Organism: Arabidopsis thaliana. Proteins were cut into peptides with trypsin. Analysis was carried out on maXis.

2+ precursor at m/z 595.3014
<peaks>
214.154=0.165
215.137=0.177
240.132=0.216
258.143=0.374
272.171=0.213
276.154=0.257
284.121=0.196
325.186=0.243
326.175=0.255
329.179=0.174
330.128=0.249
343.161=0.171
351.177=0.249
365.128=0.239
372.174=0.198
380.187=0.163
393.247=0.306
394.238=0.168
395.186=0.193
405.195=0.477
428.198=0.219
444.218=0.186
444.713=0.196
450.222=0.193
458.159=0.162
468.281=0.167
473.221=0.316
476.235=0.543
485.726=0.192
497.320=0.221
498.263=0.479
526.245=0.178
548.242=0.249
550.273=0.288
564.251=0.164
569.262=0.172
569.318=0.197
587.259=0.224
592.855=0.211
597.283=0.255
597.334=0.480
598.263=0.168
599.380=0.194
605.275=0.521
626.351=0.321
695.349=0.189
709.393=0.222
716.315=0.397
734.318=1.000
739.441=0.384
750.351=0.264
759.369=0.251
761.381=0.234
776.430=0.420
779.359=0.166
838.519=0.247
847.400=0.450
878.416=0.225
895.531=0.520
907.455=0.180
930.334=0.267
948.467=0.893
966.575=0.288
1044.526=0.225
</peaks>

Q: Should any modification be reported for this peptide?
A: Modifications to report: none.

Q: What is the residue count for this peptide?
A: It contains 10 residues.

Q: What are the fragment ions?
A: y2+ 276.154 | y3+ 405.195 | y4+ 476.235 | y5+ 605.275 | y6+ 734.318 | y7+ 847.400 | y2-H2O+ 258.143 | y5-H2O+ 587.259 | y6-H2O+ 716.315 | b3-H2O+ 325.186 | a2+ 214.154 | int(EEA) 330.128 | int(LEE) 372.174 | int(TLEE) 473.221

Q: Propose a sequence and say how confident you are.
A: QLTLEEAEEK (0.99)

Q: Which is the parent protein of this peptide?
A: Transcription initiation factor IIF subunit alpha (RAP74, Q9SU25), residues 168 to 177; it is shared, with other genes numbering 4.

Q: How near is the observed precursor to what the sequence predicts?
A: Compared with the calculated m/z (595.3010), the error amounts to +0.7 ppm.

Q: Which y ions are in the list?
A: y2, y3, y4, y5, y6 and y7.